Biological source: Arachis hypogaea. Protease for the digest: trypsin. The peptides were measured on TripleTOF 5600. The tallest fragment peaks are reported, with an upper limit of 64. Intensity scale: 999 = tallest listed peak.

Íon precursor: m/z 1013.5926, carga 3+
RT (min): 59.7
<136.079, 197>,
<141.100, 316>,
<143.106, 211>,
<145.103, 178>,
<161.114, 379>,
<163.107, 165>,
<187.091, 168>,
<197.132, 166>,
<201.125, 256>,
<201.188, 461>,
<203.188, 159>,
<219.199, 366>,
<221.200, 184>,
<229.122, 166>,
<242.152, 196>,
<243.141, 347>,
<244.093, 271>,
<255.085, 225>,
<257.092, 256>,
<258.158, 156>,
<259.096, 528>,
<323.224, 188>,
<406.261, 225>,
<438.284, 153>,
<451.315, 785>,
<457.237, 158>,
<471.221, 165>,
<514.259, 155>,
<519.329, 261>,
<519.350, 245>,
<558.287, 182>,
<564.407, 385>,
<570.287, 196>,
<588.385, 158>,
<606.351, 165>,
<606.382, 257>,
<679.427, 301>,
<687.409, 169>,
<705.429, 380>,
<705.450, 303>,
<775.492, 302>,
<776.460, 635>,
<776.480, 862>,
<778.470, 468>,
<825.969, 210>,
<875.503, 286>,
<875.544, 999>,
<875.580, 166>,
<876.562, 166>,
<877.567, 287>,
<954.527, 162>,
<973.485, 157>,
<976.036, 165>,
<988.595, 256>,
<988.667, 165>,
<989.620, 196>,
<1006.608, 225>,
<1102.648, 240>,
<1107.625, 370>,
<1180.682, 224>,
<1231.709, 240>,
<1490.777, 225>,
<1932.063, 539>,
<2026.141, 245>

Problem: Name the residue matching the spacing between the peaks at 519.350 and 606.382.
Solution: Here the gap is 87.032, a match for serine (S) with its residue mass of 87.032.

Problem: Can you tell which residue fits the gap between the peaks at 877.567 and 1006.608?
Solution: The gap equals 129.041 and corresponds to glutamate (E), which has a residue mass of 129.043.

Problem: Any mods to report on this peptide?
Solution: Yes, modified as follows: an iTRAQ 8-plex tag on the N-terminus and an iTRAQ 8-plex tag on K23.

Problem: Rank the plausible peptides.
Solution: (itraq8)-TLSVAVINESGDINTITEVVDLK(itraq8)
Conf.: high, 99%

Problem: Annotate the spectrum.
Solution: 451.315 [y1] | 564.407 [y2] | 679.427 [y3] | 877.567 [y5] | 1006.608 [y6] | 406.261 [b1] | 519.350 [b2] | 606.382 [b3] | 705.450 [b4] | 776.480 [b5] | 875.544 [b6] | 1231.709 [b9] | 1490.777 [b12] | 1932.063 [b16] | 988.595 [y6-H2O]

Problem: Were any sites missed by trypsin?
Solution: No.